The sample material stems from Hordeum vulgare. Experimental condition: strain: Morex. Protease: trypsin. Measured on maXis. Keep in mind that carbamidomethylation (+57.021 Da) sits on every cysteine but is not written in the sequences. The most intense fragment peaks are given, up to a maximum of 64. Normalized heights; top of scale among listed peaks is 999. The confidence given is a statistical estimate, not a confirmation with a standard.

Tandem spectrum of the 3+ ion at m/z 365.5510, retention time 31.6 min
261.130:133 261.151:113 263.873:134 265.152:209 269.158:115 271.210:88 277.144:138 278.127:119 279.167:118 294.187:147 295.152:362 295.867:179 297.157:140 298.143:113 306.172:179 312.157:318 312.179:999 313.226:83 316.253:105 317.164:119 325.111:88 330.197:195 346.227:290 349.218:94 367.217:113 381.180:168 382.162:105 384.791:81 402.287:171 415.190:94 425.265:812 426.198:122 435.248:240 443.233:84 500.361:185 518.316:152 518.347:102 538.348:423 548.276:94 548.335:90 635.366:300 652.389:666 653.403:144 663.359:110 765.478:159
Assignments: 312.179 y2 +HR, 425.265 y3 +L, 538.348 y4 +L, 652.389 y5 +N, 765.478 y6 +L, 295.152 y2-NH3, 635.366 y5-NH3, 312.157 b3-H2O
Putative IDs:
1) IESLNLLHR | 99%
Mods: none
Calculated mass: 1093.6244 Da
Intensity explained: 45%
Bonds covered: 5 of 8
Protein's organism: Hordeum vulgare
Neutral mass: 1093.631 Da
Stretches of unproven order: I1-S3, H8-R9